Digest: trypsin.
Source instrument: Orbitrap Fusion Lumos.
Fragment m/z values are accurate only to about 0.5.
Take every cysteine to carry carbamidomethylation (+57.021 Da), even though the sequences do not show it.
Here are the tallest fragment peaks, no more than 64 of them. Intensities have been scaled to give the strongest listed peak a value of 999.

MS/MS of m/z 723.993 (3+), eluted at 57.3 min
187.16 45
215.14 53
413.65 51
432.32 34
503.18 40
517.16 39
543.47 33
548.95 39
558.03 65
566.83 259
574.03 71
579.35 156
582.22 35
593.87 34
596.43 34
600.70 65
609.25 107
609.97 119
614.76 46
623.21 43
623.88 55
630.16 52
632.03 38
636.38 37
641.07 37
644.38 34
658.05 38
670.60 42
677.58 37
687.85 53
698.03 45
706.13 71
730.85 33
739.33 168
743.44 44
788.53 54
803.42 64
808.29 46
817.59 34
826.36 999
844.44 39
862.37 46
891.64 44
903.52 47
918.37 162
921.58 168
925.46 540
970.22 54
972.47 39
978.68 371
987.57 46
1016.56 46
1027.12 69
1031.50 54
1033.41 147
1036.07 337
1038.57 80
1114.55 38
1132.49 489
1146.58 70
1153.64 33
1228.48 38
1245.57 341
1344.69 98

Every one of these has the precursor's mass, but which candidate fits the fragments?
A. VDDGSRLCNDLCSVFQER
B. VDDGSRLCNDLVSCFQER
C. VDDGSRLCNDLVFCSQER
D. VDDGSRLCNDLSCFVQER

B - VDDGSRLCNDLVSCFQER. Match counts for b and y ions: 15 for A, 19 for B, 17 for C and 14 for D.

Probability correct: 0.99
Assignments: 826.36 -> y6, 925.46 -> y7, 1132.49 -> b10, 978.68 -> y16^2, 1245.57 -> b11, 1036.07 -> y17^2, 566.83 -> b10^2, 739.33 -> y5, 579.35 -> y4, 1344.69 -> b12, 1038.57 -> y8, 215.14 -> b2, 630.16 -> b6, 903.52 -> b8, 808.29 -> y6-H2O, 187.16 -> a2, 743.44 -> b7, 623.21 -> b11^2, 432.32 -> y3, 1153.64 -> y9